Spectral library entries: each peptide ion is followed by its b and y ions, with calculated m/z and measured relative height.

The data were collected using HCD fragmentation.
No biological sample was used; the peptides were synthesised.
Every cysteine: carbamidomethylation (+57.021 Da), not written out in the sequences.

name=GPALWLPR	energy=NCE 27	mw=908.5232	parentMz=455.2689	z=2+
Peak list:
155.081 / 32 <b2+>
175.119 / 4 <y1+>
226.119 / 54 <b3+>
272.172 / 18 <y2+>
286.171 / 1 <y4++>
339.203 / 11 <b4+>
342.713 / 2 <y5++>
385.256 / 28 <y3+>
426.758 / 9 <y7++>
525.282 / 5 <b5+>
571.335 / 100 <y4+>
638.366 / 2 <b6+>
684.419 / 39 <y5+>
755.456 / 40 <y6+>

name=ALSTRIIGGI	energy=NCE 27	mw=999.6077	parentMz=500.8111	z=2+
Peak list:
132.102 / 19 <y1+>
185.128 / 21 <b2+>
189.123 / 13 <y2+>
246.145 / 11 <y3+>
272.160 / 3 <b3+>
359.229 / 3 <y4+>
408.751 / 2 <y8++>
435.264 / 1 <b9++>
465.293 / 5 <y9++>
472.313 / 1 <y5+>
529.309 / 3 <b5+>
628.414 / 8 <y6+>
642.393 / 6 <b6+>
729.462 / 13 <y7+>
755.477 / 26 <b7+>
812.499 / 13 <b8+>
816.494 / 100 <y8+>
869.520 / 21 <b9+>
929.578 / 3 <y9+>

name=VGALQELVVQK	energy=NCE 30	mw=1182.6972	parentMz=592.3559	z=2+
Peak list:
147.113 / 44 <y1+>
157.097 / 60 <b2+>
228.134 / 100 <b3+>
275.171 / 26 <y2+>
341.218 / 19 <b4+>
374.240 / 48 <y3+>
422.250 / 13 <y7++>
469.277 / 7 <b5+>
473.308 / 31 <y4+>
478.792 / 10 <y8++>
586.392 / 29 <y5+>
598.320 / 6 <b6+>
711.404 / 20 <b7+>
715.435 / 56 <y6+>
843.493 / 70 <y7+>
956.578 / 20 <y8+>
1027.615 / 9 <y9+>
1084.636 / 27 <y10+>

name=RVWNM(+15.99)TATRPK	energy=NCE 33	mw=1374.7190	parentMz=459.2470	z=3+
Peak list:
147.113 / 7 <y1+>
221.632 / 3 <b3++>
244.166 / 10 <y2+>
256.177 / 22 <b2+>
278.653 / 7 <b4++>
286.679 / 5 <y5++>
337.203 / 3 <y6++>
352.171 / 22 <b5++>
400.267 / 6 <y3+>
402.695 / 2 <b6++>
410.721 / 6 <y7++>
442.256 / 18 <b3+>
501.314 / 78 <y4+>
556.299 / 100 <b4+>
566.788 / 2 <b9++>
572.352 / 83 <y5+>
615.314 / 3 <b10++>
673.399 / 66 <y6+>
703.334 / 11 <b5+>
804.382 / 3 <b6+>
820.435 / 4 <y7+>